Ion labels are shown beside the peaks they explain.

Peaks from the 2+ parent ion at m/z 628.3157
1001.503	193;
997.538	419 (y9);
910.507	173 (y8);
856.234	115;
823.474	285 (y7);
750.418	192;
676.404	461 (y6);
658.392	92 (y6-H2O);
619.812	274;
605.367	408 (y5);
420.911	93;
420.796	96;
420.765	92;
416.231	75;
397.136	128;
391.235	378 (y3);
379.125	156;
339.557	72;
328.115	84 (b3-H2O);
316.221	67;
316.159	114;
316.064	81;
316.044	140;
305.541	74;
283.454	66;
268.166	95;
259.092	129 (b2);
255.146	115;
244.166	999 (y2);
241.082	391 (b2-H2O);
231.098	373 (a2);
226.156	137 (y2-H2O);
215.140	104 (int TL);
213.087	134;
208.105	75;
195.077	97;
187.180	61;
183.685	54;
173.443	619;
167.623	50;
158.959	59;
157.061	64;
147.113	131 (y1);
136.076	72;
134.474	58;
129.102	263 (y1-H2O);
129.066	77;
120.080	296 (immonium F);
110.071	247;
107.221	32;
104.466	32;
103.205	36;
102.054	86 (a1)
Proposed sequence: EESSFATLFPK
Est. probability: 99%
Runners-up: none found
PTMs: none; Error: +2.9 ppm; Intensity explained: 57%; Bonds covered: 8 of 10; Protein match: KRR1 small subunit processome component homolog (KRR1, Q13601); Position in protein: 56-66; Species: Homo sapiens; Neutral mass: 1254.617 Da; Residues whose order the peaks leave open: T7-L8

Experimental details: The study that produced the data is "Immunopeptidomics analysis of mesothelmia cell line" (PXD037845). The origin of the sample is Homo sapiens. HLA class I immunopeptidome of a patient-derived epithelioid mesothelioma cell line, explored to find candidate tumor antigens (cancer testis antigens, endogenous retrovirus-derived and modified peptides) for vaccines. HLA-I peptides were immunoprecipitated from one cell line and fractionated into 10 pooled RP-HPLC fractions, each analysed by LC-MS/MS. A protease was not used on the sample before the peptides were measured. MS instrument: Orbitrap Fusion.